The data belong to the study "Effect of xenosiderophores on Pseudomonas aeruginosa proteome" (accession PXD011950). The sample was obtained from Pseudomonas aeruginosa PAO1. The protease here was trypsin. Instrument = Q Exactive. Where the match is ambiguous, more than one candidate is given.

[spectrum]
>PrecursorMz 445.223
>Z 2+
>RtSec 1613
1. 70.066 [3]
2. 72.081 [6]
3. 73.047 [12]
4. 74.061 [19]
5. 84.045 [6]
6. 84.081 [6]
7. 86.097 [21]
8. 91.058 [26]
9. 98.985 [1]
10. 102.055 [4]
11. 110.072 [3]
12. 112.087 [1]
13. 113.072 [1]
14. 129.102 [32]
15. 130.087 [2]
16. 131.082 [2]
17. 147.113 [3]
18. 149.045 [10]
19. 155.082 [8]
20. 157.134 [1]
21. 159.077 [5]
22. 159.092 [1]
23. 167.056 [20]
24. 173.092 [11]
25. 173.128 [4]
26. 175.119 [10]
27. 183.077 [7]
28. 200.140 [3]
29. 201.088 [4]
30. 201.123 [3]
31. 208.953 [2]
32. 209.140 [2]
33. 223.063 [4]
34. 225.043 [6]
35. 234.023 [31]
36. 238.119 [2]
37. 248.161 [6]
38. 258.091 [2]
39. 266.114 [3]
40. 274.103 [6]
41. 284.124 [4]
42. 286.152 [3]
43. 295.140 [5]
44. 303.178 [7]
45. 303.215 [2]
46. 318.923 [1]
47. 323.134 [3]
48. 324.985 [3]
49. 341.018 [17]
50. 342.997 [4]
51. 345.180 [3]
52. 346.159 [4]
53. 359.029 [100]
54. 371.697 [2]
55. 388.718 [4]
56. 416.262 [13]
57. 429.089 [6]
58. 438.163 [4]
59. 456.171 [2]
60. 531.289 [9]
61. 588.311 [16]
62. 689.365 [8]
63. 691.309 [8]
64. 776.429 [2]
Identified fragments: 175.12 -> y1 +R; 303.18 -> y2 +Q; 416.26 -> y3 +L; 531.29 -> y4 +D; 588.31 -> y5 +G; 689.37 -> y6 +T; 345.18 -> y6 2+; 201.09 -> b2 +EA; 286.15 -> y2-NH3; 371.70 -> y7-H2O 2+; 183.08 -> b2-H2O; 284.12 -> b3-H2O; 456.17 -> b5-H2O; 102.06 -> a1; 173.09 -> a2; 274.10 -> internal TGD; 74.06 -> immonium T; 84.05 -> immonium E-H2O; 86.10 -> immonium L/I; 112.09 -> immonium R-NH3
Peptide: EATGDLQR
Posterior probability: 0.99
Lower-ranked matches: nothing close
Modifications: none
Formula: C35H60N12O15
Share of listed intensity explained: 30%
Bond coverage: 6 of 7
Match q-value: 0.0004
From protein: 4-hydroxy-tetrahydrodipicolinate synthase (dapA, Q9I4W3)
Taxon: Pseudomonas aeruginosa
Measured neutral mass: 888.431 Da
Residues whose order the peaks leave open: E1-A2